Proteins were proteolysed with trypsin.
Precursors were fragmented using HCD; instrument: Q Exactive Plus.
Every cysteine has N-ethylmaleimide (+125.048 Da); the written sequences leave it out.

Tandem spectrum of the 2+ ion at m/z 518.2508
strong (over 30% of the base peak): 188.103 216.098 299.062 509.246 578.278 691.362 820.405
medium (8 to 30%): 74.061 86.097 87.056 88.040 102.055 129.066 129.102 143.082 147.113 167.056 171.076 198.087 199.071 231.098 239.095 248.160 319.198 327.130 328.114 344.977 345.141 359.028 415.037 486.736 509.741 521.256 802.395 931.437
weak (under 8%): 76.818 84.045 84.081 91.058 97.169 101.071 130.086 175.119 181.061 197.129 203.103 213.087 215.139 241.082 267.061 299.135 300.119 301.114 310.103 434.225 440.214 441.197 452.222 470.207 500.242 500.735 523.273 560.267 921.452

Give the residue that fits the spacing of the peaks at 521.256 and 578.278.
The residue matching the gap of 57.022 is glycine (G), residue mass 57.021.

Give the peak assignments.
216.098 = b2, 691.362 = y7, 578.278 = y6, 820.405 = y8, 188.103 = a2, 509.246 = precursor-H2O 2+, 88.040 = imm. D, 198.087 = b2-H2O, 327.130 = b3-H2O, 345.141 = b3, 319.198 = y3, 87.056 = a1, 102.055 = imm. E, 802.395 = y8-H2O, 509.741 = precursor-NH3 2+, 147.113 = y1, 86.097 = imm. L/I, 248.160 = y2, 231.098 = int(TE), 74.061 = imm. T, 521.256 = y5, 199.071 = b2-NH3, 129.102 = y1-H2O, 328.114 = b3-NH3, 84.081 = imm. K-NH3, 203.103 = int(TE-CO), 84.045 = imm. E-H2O, 440.214 = b4-H2O, 560.267 = y6-H2O, 452.222 = y9-H2O 2+, 921.452 = y9, 213.087 = int(TE-H2O), 130.086 = y1-NH3, 434.225 = y4, 441.197 = b4-NH3

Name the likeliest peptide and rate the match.
  NTELGSDATK | near certain, 99%

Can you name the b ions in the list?
b2 and b3.

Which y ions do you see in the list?
y1, y2, y3, y4, y5, y6, y7, y8 and y9.